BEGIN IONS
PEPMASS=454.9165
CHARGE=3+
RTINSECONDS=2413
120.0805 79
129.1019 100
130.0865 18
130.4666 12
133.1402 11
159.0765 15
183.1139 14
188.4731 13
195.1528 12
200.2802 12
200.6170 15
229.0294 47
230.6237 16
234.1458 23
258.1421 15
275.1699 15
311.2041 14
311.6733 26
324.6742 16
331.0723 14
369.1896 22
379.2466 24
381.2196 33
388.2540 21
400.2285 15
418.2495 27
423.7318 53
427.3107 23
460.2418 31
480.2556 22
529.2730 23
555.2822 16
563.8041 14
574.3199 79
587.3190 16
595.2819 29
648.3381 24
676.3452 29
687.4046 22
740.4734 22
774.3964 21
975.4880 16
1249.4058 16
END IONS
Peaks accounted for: 129.1019 (y1-H2O), 120.0805 (imm F), 574.3199 (y5), 423.7318 (b7^2+), 676.3452 (b5), 529.2730 (b4), 687.4046 (y6), 388.2540 (y3), 130.0865 (y1-NH3), 975.4880 (b8), 275.1699 (y2), 258.1421 (y2-NH3), 200.6170 (b3^2+), 400.2285 (b3)
Interpretation: KRN[Deamidated]EFLGELQK
Estimated probability: 0.98
Formula: C60H99N17O19
Mass error: -1.9 ppm
Bonds covered: 7 of 10
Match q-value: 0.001
Neutral mass: 1361.728 Da
Order not shown by the fragments: K1-N3, Q10-K11

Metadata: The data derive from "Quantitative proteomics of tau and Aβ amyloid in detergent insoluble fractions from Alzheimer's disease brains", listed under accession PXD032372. The sample was prepared from Homo sapiens. Recorded for this sample: material: frontal cortex; clinical group: Alzheimer's disease. The protease here was Lys-N. Tandem mass spectra were obtained on Orbitrap Eclipse by means of HCD fragmentation.